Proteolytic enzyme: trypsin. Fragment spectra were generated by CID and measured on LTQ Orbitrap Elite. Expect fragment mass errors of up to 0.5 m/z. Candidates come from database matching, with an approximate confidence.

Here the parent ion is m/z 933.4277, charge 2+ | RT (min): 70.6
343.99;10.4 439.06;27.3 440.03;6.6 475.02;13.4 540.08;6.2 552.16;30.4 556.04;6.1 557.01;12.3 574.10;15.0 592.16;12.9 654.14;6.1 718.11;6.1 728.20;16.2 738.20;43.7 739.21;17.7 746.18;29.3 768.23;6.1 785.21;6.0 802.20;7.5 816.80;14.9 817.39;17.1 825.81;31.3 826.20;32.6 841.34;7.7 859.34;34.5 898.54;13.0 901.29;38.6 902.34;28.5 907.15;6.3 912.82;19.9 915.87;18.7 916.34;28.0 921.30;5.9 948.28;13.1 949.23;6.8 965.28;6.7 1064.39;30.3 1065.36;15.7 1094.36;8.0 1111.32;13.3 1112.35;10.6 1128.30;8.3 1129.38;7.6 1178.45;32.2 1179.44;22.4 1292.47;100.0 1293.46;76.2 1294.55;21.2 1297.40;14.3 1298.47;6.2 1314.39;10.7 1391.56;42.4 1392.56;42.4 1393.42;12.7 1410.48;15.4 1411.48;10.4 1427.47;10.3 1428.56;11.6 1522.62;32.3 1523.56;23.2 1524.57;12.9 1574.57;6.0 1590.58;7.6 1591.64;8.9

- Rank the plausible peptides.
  {"TNQMVNNYYWLYEK": 0.99}

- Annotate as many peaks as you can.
  439.06 y3+ | 552.16 y4+ | 738.20 y5+ | 901.29 y6+ | 1064.39 y7+ | 1178.45 y8+ | 1292.47 y9+ | 1391.56 y10+ | 1522.62 y11+ | 826.20 y12++ | 343.99 b3+ | 475.02 b4+ | 574.10 b5+ | 802.20 b7+ | 965.28 b8+ | 1128.30 b9+ | 1314.39 b10+ | 1427.47 b11+ | 1590.58 b12+ | 816.80 y12-H2O++ | 556.04 b5-H2O+ | 557.01 b5-NH3+ | 785.21 b7-NH3+ | 948.28 b8-NH3+ | 1111.32 b9-NH3+ | 1297.40 b10-NH3+ | 1410.48 b11-NH3+ | 440.03 y3+ isotope | 739.21 y5+ isotope | 902.34 y6+ isotope | 949.23 b8-NH3+ isotope | 1065.36 y7+ isotope | 1112.35 b9-NH3+ isotope | 1179.44 y8+ isotope | 1293.46 y9+ isotope | 1298.47 b10-NH3+ isotope | 1392.56 y10+ isotope | 1411.48 b11-NH3+ isotope | 1523.56 y11+ isotope | 1591.64 b12+ isotope

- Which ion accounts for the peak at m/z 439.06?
  Ion y3+ is the peak at m/z 439.06: the last 3 residues (YEK), charge 1+.

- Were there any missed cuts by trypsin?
  It has none.